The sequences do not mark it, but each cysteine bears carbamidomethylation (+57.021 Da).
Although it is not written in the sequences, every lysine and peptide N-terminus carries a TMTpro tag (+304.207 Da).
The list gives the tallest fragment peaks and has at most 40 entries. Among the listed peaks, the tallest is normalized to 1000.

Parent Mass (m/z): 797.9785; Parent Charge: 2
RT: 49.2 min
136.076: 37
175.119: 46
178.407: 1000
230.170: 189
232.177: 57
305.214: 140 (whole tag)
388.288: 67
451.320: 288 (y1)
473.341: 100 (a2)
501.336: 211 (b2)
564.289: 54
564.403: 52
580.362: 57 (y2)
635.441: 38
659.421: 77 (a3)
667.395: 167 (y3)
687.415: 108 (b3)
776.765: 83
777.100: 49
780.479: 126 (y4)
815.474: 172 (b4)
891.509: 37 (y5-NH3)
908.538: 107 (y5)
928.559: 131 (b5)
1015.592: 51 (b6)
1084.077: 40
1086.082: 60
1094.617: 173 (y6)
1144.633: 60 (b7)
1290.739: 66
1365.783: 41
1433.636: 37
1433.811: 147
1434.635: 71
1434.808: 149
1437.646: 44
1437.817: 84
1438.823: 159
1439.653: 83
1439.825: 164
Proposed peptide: PVWQLSEK
Posterior probability: 99%
Monoisotopic mass: 1593.9376 Da | Precursor error: +3.1 ppm | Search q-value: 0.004 | Protein: Nuclear pore complex protein Nup98-Nup96 (NUP98, P52948) | Neutral mass: 1593.942 Da | Stretches of unproven order: P1-V2

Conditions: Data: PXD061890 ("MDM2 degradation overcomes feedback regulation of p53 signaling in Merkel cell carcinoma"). Species of origin: Homo sapiens. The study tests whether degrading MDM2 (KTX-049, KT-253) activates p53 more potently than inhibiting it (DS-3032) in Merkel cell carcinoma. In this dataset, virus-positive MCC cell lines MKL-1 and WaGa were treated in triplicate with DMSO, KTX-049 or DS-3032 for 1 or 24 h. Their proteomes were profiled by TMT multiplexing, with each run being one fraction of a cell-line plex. The proteins were cleaved with trypsin. For these measurements the instrument was Orbitrap Fusion Lumos and fragmentation was done by HCD.